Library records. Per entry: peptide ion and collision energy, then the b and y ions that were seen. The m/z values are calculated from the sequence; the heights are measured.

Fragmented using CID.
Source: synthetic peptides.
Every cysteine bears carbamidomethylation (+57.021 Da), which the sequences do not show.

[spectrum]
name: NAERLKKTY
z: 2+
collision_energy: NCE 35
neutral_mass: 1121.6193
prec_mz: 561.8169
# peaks
182.081 [6](y1+) 186.087 [4](b2+) 283.129 [25](y2+) 315.130 [4](b3+) 404.756 [6](y6++) 411.224 [42](y3+) 420.756 [100](b7++) 469.277 [4](y7++) 471.231 [74](b4+) 504.795 [8](y8++)
539.319 [17](y4+) 584.315 [8](b5+) 652.403 [4](y5+) 712.410 [85](b6+) 808.504 [8](y6+) 840.505 [51](b7+) 937.547 [6](y7+)

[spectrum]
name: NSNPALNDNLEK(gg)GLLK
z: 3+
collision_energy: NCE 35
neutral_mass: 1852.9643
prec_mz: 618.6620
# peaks
202.082 [10](b2+) 260.197 [1](y2+) 316.125 [4](b3+) 401.245 [1](y6++) 430.302 [3](y4+) 457.787 [2](y7++) 514.809 [3](y8++) 572.322 [3](y9++) 597.299 [5](b6+) 629.344 [5](y10++)
672.440 [3](y5+) 685.886 [4](y11++) 712.842 [1](b12++) 721.404 [7](y12++) 769.930 [100](y13++) 797.895 [1](b14++) 801.483 [3](y6+) 826.952 [33](y14++) 854.437 [1](b15++) 870.468 [3](y15++)

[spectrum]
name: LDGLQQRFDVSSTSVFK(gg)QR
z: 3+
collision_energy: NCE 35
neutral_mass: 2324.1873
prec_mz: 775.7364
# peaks
229.118 [1](b2+) 286.140 [3](b3+) 303.178 [10](y2+) 346.696 [4](y4++) 396.230 [4](y5++) 399.224 [3](b4+) 406.225 [2](b7++) 439.746 [5](y6++) 479.759 [4](b8++) 490.270 [6](y7++)
527.282 [4](b5+) 533.786 [7](y8++) 537.272 [8](b9++) 545.315 [29](y3+) 577.302 [10](y9++) 586.807 [8](b10++) 626.836 [5](y10++) 630.323 [12](b11++) 655.341 [8](b6+) 673.839 [7](b12++)
684.349 [8](y11++) 692.384 [100](y4+) 724.362 [12](b13++) 757.884 [72](y12++) 767.878 [11](b14++) 791.452 [33](y5+) 811.442 [4](b7+) 817.413 [10](b15++) 835.934 [5](y13++) 878.484 [33](y6+)
890.947 [4](b16++) 899.963 [9](y14++) 958.510 [6](b8+) 963.993 [8](y15++) 979.532 [16](y7+) 1012.016 [11](b17++) 1020.535 [4](y16++) 1049.045 [4](y17++) 1066.564 [9](y8+) 1073.537 [10](b9+)
1076.045 [6](b18++) 1106.559 [4](y18++) 1153.596 [12](y9+) 1172.606 [9](b10+) 1252.664 [1](y10+) 1259.638 [4](b11+) 1346.670 [3](b12+) 1447.718 [2](b13+) 1633.818 [1](b15+)